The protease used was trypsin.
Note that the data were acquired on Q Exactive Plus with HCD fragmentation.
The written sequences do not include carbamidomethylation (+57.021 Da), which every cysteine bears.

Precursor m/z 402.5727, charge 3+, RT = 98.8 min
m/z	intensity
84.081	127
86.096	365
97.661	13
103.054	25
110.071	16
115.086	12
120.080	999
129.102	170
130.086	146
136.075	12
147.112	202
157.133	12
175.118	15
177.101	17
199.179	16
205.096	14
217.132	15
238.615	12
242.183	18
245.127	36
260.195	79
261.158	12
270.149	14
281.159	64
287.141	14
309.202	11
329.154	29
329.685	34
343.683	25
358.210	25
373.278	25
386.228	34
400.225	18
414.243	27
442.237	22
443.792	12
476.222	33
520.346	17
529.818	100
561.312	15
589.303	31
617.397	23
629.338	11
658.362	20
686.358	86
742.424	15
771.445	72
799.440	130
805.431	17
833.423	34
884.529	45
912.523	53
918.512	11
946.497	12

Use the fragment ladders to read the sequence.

A precursor at m/z 402.5727 with charge 3+ means a neutral mass of 1204.696 Da.

From the C-terminus, the y series, with water plus one proton (19.018) as its origin:
y1 147.112: +128.094 = K
y2 260.195: +113.083 = L/I
y3 373.278: +113.083 = L/I
y4 520.346: +147.068 = F
y5 617.397: +97.051 = P
Subtract the last y ion from the whole peptide (MH+): 588.31 = a gap that this step does not resolve

Reading the b ions from the N-terminus, with a proton (1.007) as the start:
b2 205.096: +204.089 = tentatively F + G, order unknown
b4 476.222: +271.126 = tentatively D + R, order unknown
b5 589.303: +113.081 = L/I
b6 686.358: +97.055 = P
b7 833.423: +147.065 = F
Last b -> MH+ - H2O (whole peptide): 354.27 = a gap that this step does not resolve

The steps fix {204.089}{271.126}LPFLLK, where a mass stands for residues that they leave open. Read L as L or I.

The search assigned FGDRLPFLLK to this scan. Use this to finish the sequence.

204.089: FG, 204.090 by calculation
271.126: DR, 271.128 by calculation
The whole peptide comes to 1204.697 Da, against 1204.696 measured.

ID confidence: 99%
Labelled peaks: 84.081 -> imm. K-NH3, 86.096 -> imm. L/I, 120.080 -> imm. F, 129.102 -> y1-H2O+, 130.086 -> y1-NH3+, 147.112 -> y1+, 177.101 -> a2+, 205.096 -> b2+, 217.132 -> int(PF-CO), 238.615 -> b4++, 242.183 -> y2-H2O+, 245.127 -> int(PF), 260.195 -> y2+, 261.158 -> int(FL), 309.202 -> y5++, 329.154 -> int(GDR), 343.683 -> b6++, 358.210 -> int(LPF), 373.278 -> y3+, 442.237 -> int(GDRL), 443.792 -> y7++, 476.222 -> b4+, 520.346 -> y4+, 529.818 -> y9++, 561.312 -> a5+, 589.303 -> b5+, 617.397 -> y5+, 658.362 -> a6+, 686.358 -> b6+, 805.431 -> a7+, 833.423 -> b7+